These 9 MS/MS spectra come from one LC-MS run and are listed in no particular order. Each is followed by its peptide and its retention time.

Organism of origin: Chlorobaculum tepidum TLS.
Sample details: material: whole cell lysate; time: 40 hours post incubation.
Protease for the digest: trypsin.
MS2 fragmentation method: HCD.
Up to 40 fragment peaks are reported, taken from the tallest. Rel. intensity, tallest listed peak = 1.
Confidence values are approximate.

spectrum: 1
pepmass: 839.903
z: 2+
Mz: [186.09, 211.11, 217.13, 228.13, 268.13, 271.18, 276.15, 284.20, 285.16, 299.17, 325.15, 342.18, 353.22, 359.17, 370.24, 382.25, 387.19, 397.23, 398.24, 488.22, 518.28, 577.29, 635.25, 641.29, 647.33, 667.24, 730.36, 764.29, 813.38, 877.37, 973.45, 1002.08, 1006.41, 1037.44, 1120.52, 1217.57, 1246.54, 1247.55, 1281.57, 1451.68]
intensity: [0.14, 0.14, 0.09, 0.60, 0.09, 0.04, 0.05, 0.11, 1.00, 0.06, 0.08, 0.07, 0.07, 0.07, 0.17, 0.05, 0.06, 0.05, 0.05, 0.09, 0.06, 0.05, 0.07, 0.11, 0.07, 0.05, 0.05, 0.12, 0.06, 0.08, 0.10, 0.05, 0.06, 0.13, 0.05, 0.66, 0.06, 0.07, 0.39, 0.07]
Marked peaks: {"276.15": "y2", "518.28": "y4", "647.33": "y5", "1037.44": "y8", "1281.57": "y10", "641.29": "y10^2", "1451.68": "y12", "228.13": "b2", "285.16": "b3", "398.24": "b4", "387.19": "y3-18", "730.36": "y6-64", "973.45": "y8-64", "1120.52": "y9-64", "1217.57": "y10-64", "211.11": "b2-17", "268.13": "b3-17", "370.24": "a4", "186.09": "internal QG", "299.17": "internal QGL", "359.17": "internal PFN", "488.22": "internal PFNE", "635.25": "internal PFNEM[+15.9949]", "764.29": "internal PFNEM[+15.9949]E"}
Peptide: VQGLPFNEM[+15.9949]EIEEK
Probability correct: 0.99
RT (min): 113.7

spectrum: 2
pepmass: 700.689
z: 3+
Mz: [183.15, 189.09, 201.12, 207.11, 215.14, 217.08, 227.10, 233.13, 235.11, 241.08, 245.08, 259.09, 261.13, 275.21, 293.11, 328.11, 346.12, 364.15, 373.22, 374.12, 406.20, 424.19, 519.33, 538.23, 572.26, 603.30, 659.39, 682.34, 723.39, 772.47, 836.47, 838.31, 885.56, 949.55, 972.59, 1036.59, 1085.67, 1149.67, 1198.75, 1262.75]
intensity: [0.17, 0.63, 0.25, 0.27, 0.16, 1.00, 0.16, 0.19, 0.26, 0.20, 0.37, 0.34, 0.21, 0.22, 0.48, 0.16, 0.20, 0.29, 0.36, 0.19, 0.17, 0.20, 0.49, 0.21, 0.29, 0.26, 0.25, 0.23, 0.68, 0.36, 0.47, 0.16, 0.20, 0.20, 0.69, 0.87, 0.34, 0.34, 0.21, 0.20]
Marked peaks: {"275.21": "y2", "519.33": "y4", "723.39": "y6", "836.47": "y7", "949.55": "y8", "1036.59": "y9", "1149.67": "y10", "1262.75": "y11", "217.08": "b2", "346.12": "b3", "838.31": "b7", "659.39": "y6-64", "772.47": "y7-64", "885.56": "y8-64", "972.59": "y9-64", "1085.67": "y10-64", "1198.75": "y11-64", "328.11": "b3-18", "189.09": "a2", "201.12": "internal LS", "207.11": "internal AY-28", "235.11": "internal AY", "241.08": "internal EE-18", "245.08": "internal DE", "259.09": "internal EE", "293.11": "internal YE", "364.15": "internal EAY", "373.22": "internal PFK", "374.12": "internal DEE", "406.20": "internal YEL"}
Peptide: TDEEAYELLSLLGM[+15.9949]PFKK
Probability correct: 0.99
RT (min): 180.0

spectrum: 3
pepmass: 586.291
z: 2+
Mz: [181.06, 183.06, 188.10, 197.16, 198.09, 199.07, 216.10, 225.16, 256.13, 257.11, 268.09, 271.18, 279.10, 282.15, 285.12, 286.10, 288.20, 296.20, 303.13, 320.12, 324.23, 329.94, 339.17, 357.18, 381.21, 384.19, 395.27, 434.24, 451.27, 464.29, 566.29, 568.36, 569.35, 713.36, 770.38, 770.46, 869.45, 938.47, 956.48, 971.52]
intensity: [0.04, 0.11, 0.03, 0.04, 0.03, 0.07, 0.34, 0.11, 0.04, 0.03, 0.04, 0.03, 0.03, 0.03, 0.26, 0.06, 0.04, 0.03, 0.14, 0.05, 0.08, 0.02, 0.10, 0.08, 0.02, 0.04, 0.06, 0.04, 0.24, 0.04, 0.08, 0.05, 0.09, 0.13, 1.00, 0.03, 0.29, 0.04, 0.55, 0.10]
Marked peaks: {"288.20": "y2", "451.27": "y3", "566.29": "y4", "713.36": "y5", "770.38": "y6", "869.45": "y7", "956.48": "y8", "216.10": "b2", "303.13": "b3", "271.18": "y2-17", "434.24": "y3-17", "938.47": "y8-18", "198.09": "b2-18", "199.07": "b2-17", "285.12": "b3-18", "286.10": "b3-17", "384.19": "b4-18", "188.10": "a2", "279.10": "internal DY", "320.12": "internal GFD"}
Peptide: TNSVGFDYLR
Probability correct: 0.99
RT (min): 101.1

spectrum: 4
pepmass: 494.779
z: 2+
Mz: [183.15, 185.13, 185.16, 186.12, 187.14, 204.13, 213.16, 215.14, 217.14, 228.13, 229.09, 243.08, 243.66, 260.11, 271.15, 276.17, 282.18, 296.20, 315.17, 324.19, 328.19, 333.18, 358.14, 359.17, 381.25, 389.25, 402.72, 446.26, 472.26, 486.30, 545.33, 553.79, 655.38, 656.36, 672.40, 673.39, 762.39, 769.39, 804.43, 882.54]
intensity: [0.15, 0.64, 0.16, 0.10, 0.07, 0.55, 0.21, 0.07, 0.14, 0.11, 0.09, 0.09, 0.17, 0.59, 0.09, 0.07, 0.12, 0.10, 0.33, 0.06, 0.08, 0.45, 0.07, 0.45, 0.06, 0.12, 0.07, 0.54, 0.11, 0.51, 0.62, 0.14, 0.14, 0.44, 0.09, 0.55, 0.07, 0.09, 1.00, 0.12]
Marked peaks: {"204.13": "y2", "333.18": "y3", "446.26": "y4", "545.33": "y5", "673.39": "y6", "804.43": "y7", "402.72": "y7^2", "185.13": "b2", "186.12": "y2-18", "315.17": "y3-18", "655.38": "y6-18", "656.36": "y6-17", "328.19": "y6-18^2", "185.16": "internal VI-28", "213.16": "internal VI", "228.13": "internal QV", "260.11": "internal MQ", "359.17": "internal MQV", "472.26": "internal LMQV"}
Peptide: ALMQVIEGK
Probability correct: 0.99
RT (min): 100.5

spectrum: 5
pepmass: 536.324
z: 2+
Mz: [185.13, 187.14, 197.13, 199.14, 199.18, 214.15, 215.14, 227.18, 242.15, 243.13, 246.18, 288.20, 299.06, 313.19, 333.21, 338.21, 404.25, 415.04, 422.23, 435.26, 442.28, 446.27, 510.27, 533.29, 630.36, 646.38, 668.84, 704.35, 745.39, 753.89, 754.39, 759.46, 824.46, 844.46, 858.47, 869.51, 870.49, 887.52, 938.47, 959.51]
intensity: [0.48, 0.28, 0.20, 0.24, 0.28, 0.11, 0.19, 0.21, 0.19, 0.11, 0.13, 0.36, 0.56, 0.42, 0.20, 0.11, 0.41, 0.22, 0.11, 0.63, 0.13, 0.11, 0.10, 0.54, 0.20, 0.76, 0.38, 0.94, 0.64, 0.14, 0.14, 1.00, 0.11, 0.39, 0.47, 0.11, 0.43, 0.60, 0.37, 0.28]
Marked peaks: {"246.18": "y2", "333.21": "y3", "404.25": "y4", "533.29": "y5", "646.38": "y6", "759.46": "y7", "887.52": "y8", "185.13": "b2", "313.19": "b3", "869.51": "y8-18", "870.49": "y8-17", "435.26": "y8-18^2", "199.18": "internal LL-28", "214.15": "internal LQ-28", "227.18": "internal LL", "242.15": "internal LQ", "243.13": "internal LE"}
Peptide: ALQLLEASVK
Probability correct: 0.99
Probably co-isolated: ITIDNIDIR (2+), giving b2 215.14, y2 288.20, y5 630.36, y6 745.39, y7 858.47, y8 959.51
RT (min): 112.0

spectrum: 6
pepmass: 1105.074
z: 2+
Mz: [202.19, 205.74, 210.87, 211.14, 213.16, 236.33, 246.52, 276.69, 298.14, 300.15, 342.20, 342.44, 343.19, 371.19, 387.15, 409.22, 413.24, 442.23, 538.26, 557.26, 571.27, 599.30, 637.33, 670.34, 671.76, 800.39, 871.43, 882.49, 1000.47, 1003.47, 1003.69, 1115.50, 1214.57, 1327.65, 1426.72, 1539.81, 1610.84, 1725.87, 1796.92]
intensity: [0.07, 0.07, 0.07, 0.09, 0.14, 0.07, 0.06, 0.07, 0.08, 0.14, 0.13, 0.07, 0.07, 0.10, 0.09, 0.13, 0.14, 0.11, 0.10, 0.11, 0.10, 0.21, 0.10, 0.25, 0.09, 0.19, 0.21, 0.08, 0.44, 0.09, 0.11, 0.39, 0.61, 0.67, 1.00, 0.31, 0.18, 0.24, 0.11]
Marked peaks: {"409.22": "y3", "538.26": "y4", "637.33": "y5", "800.39": "y6", "871.43": "y7", "1000.47": "y8", "1115.50": "y9", "1214.57": "y10", "1327.65": "y11", "1426.72": "y12", "1539.81": "y13", "1610.84": "y14", "1725.87": "y15", "1796.92": "y16", "213.16": "b2", "342.20": "b3", "413.24": "b4", "599.30": "b6", "670.34": "b7", "882.49": "b9", "300.15": "internal VEA", "371.19": "internal VEAA", "387.15": "internal EAAD"}
Peptide: IVEAADAIVLVDEAYVEFSR
Probability correct: 0.99
RT (min): 187.0

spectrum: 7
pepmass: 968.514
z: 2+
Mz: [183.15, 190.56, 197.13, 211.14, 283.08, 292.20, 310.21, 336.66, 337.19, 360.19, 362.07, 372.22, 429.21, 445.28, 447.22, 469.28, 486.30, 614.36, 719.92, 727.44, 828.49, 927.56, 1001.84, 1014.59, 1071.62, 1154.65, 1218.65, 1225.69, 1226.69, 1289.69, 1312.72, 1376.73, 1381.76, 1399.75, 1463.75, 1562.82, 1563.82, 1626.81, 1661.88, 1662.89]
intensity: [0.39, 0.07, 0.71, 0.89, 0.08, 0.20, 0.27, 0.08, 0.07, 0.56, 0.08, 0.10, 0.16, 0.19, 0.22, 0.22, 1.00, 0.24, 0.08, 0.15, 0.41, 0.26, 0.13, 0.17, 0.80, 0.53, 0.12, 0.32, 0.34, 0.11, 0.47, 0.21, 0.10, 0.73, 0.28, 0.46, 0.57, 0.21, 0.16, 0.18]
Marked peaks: {"486.30": "y4", "614.36": "y5", "727.44": "y6", "828.49": "y7", "927.56": "y8", "1014.59": "y9", "1071.62": "y10", "1218.65": "y11", "1289.69": "y12", "1376.73": "y13", "1463.75": "y14", "1626.81": "y15", "211.14": "b2", "310.21": "b3", "372.22": "y3-17", "469.28": "y4-17", "1154.65": "y11-64", "1225.69": "y12-64", "1312.72": "y13-64", "1399.75": "y14-64", "1562.82": "y15-64", "1661.88": "y16-64", "292.20": "b3-18", "183.15": "a2", "197.13": "internal PV", "360.19": "internal PVY", "447.22": "internal PVYS", "1226.69": "y12-64 M+1", "1563.82": "y15-64 M+1", "1662.89": "y16-64 M+1"}
Peptide: IPVYSSAM[+15.9949]GSVTLQPTLR
Probability correct: 0.99
RT (min): 132.2

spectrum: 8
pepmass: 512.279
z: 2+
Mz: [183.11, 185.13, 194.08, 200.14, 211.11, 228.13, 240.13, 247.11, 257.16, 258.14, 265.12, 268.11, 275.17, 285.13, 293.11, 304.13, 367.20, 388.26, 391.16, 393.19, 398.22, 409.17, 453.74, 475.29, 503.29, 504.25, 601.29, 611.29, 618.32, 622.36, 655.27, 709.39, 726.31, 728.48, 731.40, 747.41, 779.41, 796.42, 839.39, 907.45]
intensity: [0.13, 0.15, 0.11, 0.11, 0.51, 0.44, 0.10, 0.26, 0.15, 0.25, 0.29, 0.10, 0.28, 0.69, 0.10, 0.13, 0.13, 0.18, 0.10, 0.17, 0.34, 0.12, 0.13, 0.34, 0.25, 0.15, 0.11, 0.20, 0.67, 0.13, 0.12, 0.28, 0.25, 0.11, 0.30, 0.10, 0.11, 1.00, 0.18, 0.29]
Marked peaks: {"275.17": "y2", "388.26": "y3", "475.29": "y4", "622.36": "y5", "709.39": "y6", "796.42": "y7", "228.13": "b2", "257.16": "y2-18", "258.14": "y2-17", "907.45": "y8-17", "453.74": "y8-18^2", "211.11": "b2-17", "200.14": "a2", "409.17": "internal SSFS"}
Peptide: VQSSFSLQK
Probability correct: 0.99
RT (min): 65.4

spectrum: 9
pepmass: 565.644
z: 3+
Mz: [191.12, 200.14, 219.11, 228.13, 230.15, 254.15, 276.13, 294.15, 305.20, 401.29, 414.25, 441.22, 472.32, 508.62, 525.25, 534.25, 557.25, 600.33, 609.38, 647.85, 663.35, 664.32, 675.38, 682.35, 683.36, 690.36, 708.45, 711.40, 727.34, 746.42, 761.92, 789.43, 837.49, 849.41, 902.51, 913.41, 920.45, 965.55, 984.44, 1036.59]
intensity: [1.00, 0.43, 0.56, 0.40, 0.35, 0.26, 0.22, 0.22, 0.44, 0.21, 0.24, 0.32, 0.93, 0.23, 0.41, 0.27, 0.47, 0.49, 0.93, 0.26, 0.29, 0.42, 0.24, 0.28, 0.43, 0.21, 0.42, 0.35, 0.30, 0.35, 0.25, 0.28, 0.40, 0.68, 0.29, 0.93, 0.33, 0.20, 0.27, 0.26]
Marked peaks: {"401.29": "y3", "472.32": "y4", "609.38": "y5", "305.20": "y5^2", "708.45": "y6", "837.49": "y7", "965.55": "y8", "1036.59": "y9", "711.40": "y12^2", "761.92": "y13^2"}
Peptide: TATKEQAQEVHALIR
Probability correct: 0.99
RT (min): 73.1